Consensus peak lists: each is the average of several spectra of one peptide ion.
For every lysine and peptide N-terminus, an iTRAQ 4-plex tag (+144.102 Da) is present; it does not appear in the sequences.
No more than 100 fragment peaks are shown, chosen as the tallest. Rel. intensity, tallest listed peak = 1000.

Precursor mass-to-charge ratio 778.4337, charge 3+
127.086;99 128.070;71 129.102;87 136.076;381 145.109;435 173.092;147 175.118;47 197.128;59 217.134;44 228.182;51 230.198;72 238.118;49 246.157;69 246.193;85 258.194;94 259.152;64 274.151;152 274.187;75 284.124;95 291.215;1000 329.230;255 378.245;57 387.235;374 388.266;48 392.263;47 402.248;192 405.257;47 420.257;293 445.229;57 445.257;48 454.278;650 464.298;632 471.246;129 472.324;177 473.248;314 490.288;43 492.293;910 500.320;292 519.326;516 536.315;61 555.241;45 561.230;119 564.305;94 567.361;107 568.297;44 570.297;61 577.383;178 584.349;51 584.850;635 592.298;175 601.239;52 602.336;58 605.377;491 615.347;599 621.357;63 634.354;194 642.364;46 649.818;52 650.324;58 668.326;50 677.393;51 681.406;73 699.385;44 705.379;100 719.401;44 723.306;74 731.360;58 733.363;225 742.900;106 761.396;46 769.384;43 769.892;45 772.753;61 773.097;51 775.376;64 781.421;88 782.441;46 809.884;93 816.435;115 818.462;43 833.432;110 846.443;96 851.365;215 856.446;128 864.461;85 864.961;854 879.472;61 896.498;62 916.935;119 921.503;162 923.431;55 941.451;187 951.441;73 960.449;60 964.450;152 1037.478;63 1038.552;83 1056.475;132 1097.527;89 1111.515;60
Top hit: IAYLPFSNDKNTNIYK
Posterior probability: 99%
Chemical formula: C100[13C]9H169N24[15N]3O29
Calculated monoisotopic mass: 2332.2793 Da
Intensity explained: 51%
Backbone bonds with an ion: 14 of 15
Assignments:
291.215: y1
492.293: b3
864.961: y12++
454.278: y2
584.850: y7++
464.298: a3
605.377: b4
145.109: intact tag
136.076: imm. Y
329.230: b2
577.383: a4
921.503: y13++
856.446: y12-NH3++
561.230: int PFSND
816.435: y11++
833.432: int PFSNDK
567.361: y3
742.900: y10++
258.194: b1
1038.552: y15++
274.187: y1-NH3
681.406: y4
230.198: a1
896.498: y6
772.753: p-NH3+++
879.472: y6-NH3
602.336: int KNTN
773.097: p-NH3+++ M+1
642.364: y8++
719.401: b10++
699.385: y9++

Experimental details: Sample: Plasmodium falciparum. Fragmentation was done with HCD.